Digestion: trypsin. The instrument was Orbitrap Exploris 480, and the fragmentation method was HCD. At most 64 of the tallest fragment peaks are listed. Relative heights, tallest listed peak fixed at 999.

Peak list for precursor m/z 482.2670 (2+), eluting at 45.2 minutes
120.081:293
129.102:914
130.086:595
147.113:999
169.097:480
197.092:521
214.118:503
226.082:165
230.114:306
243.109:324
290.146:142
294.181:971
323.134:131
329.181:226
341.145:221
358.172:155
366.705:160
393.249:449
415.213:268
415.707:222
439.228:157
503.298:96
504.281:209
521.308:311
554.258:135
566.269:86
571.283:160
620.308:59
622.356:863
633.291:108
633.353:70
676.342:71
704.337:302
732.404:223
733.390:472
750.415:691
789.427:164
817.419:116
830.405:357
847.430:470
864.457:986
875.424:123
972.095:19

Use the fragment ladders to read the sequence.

The precursor at m/z 482.2670 with charge 2+ has a neutral mass of 962.519 Da.

y series, C-terminal residue first, counted from water plus a proton (19.018):
y1 147.113: +128.095 = K
y2 294.181: +147.068 = F
y3 393.249: +99.068 = V
y4 521.308: +128.059 = Q
y5 622.356: +101.048 = T
y6 750.415: +128.059 = Q
y7 864.457: +114.042 = N
What is left from the last y ion to MH+: 99.07 = V

For the b series, read from the N-terminus and start from a proton (1.007):
b2 214.118: +213.111 = tentatively G + R, or N + V, order unknown
b(n) 571.283: +357.165 = an unread stretch
b(n) 817.419: +246.136 = tentatively F + V, order unknown
From the final b ion to the whole peptide (MH+ minus water): 128.10 = K

We match the spectrum to VNQTQVFK, calculated mass 962.519 Da.

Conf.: high, 99%
Assignments:
120.081: imm(F)
129.102: y1-H2O
130.086: y1-NH3
147.113: y1
197.092: b2-NH3
214.118: b2
230.114: int(QT)
243.109: int(NQ)
294.181: y2
329.181: int(TQV)
358.172: int(QTQ)
366.705: y6-H2O 2+
393.249: y3
503.298: y4-H2O
504.281: y4-NH3
521.308: y4
554.258: b5-NH3
571.283: b5
622.356: y5
732.404: y6-H2O
733.390: y6-NH3
750.415: y6
789.427: a7
817.419: b7
847.430: y7-NH3
864.457: y7